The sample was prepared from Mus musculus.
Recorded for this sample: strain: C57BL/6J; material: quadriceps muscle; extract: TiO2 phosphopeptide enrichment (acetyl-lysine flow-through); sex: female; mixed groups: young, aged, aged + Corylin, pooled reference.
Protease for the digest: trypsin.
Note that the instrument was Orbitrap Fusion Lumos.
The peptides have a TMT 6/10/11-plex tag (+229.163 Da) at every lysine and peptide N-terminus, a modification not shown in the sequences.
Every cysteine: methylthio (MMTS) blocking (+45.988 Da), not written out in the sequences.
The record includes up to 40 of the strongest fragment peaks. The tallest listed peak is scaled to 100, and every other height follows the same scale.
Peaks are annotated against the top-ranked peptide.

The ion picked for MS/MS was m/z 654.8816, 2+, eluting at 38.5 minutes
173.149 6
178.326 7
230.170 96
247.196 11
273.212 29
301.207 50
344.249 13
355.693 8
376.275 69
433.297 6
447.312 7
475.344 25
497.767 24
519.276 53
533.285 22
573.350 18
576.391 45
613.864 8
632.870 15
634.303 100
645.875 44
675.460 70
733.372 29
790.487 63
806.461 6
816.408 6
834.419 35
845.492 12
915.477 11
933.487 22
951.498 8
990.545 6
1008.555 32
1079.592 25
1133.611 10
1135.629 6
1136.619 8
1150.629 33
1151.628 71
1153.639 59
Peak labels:
376.275 → y1
475.344 → y2
576.391 → y3
675.460 → y4
790.487 → y5
1008.555 → y6
301.207 → b1
519.276 → b2
634.303 → b3
733.372 → b4
834.419 → b5
933.487 → b6
990.545 → y6-H2O
816.408 → b5-H2O
915.477 → b6-H2O
273.212 → a1
645.875 → prec-H2O^2+
230.170 → intact tag
Hits: {"AW[Dioxidation]DVTVK": "90%"}
Modified residues: dioxidation on W2; Molecular formula: C54[13C]8H99N11[15N]2O17; Precursor error: -0.3 ppm; Matched intensity: 67%; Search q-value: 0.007; Protein match: Glycogen phosphorylase, muscle form (Pygm, Q9WUB3); Organism: Mus musculus; Measured neutral mass: 1307.749 Da